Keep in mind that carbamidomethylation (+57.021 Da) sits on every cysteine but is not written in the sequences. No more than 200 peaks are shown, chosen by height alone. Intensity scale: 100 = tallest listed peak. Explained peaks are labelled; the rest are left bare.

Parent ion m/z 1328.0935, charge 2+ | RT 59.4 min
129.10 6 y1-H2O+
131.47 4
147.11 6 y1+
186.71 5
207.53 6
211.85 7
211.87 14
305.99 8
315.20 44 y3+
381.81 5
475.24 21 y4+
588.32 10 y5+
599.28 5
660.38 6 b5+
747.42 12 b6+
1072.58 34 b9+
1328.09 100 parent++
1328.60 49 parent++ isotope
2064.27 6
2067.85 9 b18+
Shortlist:
#1 YRIQVSPLDCTGCGNCADICPAK - 90%
Modifications: only the fixed ones; Formula: C108H175N33O37S4; Calculated mass: 2654.1709 Da; Mass error: +0.6 ppm; Share of listed intensity explained: 83%; Cleavages seen: 7 of 22; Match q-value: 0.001; Protein match: Pyruvate:ferredoxin oxidoreductase (pfo, Q183B6); Observed mass: 2654.172 Da; Residues the ladder does not order: Y1-V5, P7-D9, C10-D18, P21-A22

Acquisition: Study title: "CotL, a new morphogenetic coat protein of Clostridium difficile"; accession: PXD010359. Sample: Clostridioides difficile 630. Sample details: strain: 630; material: spores; extract: total spore proteins, urea 8 M. The peptides come from proteins digested with trypsin. The mass spectrometer used was Q Exactive HF, with HCD as the fragmentation method.